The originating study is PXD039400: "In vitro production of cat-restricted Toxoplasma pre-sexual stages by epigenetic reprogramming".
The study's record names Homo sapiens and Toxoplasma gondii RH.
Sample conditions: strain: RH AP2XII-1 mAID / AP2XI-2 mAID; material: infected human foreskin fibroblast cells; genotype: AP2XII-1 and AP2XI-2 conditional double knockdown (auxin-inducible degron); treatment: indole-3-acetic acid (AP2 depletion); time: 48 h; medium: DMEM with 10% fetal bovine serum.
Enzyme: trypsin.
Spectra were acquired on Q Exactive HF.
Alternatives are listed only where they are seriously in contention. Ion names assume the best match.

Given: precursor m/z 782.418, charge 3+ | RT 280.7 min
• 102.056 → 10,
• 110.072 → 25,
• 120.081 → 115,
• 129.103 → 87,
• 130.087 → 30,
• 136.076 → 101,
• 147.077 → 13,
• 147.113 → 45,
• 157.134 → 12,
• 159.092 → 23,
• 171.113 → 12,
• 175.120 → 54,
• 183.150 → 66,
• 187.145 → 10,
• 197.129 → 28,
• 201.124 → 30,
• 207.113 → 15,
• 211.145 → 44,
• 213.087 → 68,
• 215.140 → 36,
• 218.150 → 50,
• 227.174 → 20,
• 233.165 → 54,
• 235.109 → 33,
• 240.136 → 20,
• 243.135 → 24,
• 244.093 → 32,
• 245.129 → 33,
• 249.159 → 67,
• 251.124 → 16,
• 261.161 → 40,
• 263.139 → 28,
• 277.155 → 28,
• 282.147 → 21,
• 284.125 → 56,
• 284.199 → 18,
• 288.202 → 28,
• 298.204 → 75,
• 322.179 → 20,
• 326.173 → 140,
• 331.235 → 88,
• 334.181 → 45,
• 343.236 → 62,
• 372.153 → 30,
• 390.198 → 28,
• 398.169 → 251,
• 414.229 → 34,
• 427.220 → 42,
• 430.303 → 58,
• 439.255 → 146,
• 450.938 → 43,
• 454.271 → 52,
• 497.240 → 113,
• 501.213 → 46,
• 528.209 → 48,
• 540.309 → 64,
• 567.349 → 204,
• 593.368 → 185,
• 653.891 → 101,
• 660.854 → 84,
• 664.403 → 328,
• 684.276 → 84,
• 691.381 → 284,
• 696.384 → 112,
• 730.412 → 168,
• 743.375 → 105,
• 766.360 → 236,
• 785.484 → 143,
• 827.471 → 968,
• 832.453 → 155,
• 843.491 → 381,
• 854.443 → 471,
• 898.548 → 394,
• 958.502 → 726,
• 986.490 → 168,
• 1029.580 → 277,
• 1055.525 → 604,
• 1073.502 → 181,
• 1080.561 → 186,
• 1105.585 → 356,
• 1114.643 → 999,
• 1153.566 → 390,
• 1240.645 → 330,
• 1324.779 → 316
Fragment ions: 120.081 imm(F) | 129.103 y1-H2O | 130.087 y1-NH3 | 136.076 imm(Y) | 147.113 y1 | 183.150 PL-CO internal | 201.124 y2-NH3 | 207.113 YA-CO internal | 211.145 PL internal | 213.087 PD internal | 218.150 y2 | 235.109 YA internal | 249.159 a2 | 263.139 YV internal | 277.155 b2 | 284.125 PDA internal | 284.199 VIA internal | 326.173 PLD internal | 331.235 y3 | 398.169 YAY internal | 414.229 y7++ | 430.303 y4 | 439.255 PLDL internal | 497.240 YAYV internal | 593.368 y5 | 664.403 y6 | 730.412 b6 | 827.471 y7 | 843.491 b7 | 958.502 y8 | 1055.525 b18-H2O++ | 1105.585 y9 | 1240.645 b11
Candidate: YIKPLDLPDANFMYAYVIAK
Est. probability: 99%
Elemental formula: C113H169N23O29S
Cleavages seen: 12 of 19
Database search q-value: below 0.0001
Species: Toxoplasma gondii
Order not shown by the fragments: Y1-I2, K3-D6, P8-N11